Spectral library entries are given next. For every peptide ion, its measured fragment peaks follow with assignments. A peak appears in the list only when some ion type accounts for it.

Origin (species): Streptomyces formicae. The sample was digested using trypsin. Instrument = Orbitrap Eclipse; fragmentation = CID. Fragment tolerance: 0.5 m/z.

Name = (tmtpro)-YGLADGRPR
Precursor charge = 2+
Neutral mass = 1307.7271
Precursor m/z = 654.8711
485.3, int 12 "y4"
486.3, int 1 "y4 M+1"
567.7, int 4 "b8++"
620.2, int 3 "b3-H2O"
646.0, int 100 "precursor-H2O++"
824.5, int 17 "b5"
825.5, int 1 "b5 M+1"
P(correct): 95%